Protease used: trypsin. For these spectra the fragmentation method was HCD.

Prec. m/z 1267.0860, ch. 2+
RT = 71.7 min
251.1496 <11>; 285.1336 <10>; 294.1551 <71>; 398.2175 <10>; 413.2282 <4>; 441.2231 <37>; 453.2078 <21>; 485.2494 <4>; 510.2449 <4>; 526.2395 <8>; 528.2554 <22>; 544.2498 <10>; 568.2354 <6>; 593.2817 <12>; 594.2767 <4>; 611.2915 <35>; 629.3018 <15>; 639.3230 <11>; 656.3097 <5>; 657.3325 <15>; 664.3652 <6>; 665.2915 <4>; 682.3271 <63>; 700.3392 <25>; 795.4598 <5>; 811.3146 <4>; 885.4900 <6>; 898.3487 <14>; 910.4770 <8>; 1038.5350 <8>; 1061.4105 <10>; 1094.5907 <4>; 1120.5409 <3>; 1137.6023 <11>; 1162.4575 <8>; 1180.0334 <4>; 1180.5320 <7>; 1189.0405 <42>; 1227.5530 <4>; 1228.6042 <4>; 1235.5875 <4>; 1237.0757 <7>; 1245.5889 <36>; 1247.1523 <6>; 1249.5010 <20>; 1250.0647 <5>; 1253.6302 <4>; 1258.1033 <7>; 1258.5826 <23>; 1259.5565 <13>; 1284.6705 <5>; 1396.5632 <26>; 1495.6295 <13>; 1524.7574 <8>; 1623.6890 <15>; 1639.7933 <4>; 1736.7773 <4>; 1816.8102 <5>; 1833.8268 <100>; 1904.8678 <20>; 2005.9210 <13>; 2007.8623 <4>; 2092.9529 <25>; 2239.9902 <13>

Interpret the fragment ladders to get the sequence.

The precursor ion at m/z 1267.0860 carries charge 2+, so its neutral mass is 2532.157 Da.

y series, C-terminal end first, starting from the mass of water plus a proton (19.018):
y(n) 453.2078: +434.1900 = unidentified residues
y(n) 568.2354: +115.0276 = D
y(n) 811.3146: +243.0792 = perhaps D + Q, or E + N (order unknown)
y(n) 898.3487: +87.0341 = S
y(n) 1061.4105: +163.0618 = Y
y(n) 1162.4575: +101.0470 = T
y(n) 1249.5010: +87.0435 = S
y(n) 1396.5632: +147.0622 = F
y(n) 1495.6295: +99.0663 = V
y(n) 1623.6890: +128.0595 = Q
y(n) 1736.7773: +113.0883 = L/I
y(n) 1833.8268: +97.0495 = P
y(n) 1904.8678: +71.0410 = A
y(n) 2005.9210: +101.0532 = T
y(n) 2092.9529: +87.0319 = S
MH+ minus the last y ion: 440.21 = unidentified residues

b series, read from the N-terminus, beginning at a proton (1.007):
b2 294.1551: +293.1478 = perhaps H + R (order unknown)
b3 441.2231: +147.0680 = F
b4 528.2554: +87.0323 = S
b5 629.3018: +101.0464 = T
b6 700.3392: +71.0374 = A
b8 910.4770: +210.1378 = perhaps L/I + P (order unknown)
b9 1038.5350: +128.0580 = Q
b10 1137.6023: +99.0673 = V
b11 1284.6705: +147.0682 = F

Putting the steps together: (293.1478 Da)FSTAPLQVFSTYS(243.0792 Da)D(434.1900 Da). This is not a full sequence. L is written for L/I.

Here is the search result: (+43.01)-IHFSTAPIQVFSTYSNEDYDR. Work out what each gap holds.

(+43.01)-IH weighs 293.149, for the gap of 293.1478.
NE weighs 243.086, for the gap of 243.0792.
YDR weighs 434.191, for the gap of 434.1900.
Its calculated mass is 2532.156 Da, and the precursor gives 2532.157.

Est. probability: 99%
Annotation: 1833.8268: y15; 294.1551: b2; 682.3271: b6-H2O; 1189.0405: y20²⁺; 441.2231: b3; 611.2915: b5-H2O; 1396.5632: y11; 2092.9529: y18; 700.3392: b6; 528.2554: b4; 453.2078: y3; 1904.8678: y16; 1249.5010: y10; 629.3018: b5; 1623.6890: y13; 898.3487: y7; 2239.9902: y19; 2005.9210: y17; 1495.6295: y12; 1137.6023: b10; 1061.4105: y8; 285.1336: int. HF; 910.4770: b8; 1162.4575: y9; 1038.5350: b9; 1180.5320: y20-NH3²⁺; 568.2354: y4; 1284.6705: b11; 1816.8102: y15-NH3; 1180.0334: b20²⁺; 811.3146: y6; 413.2282: a3; 1736.7773: y14; 510.2449: b4-H2O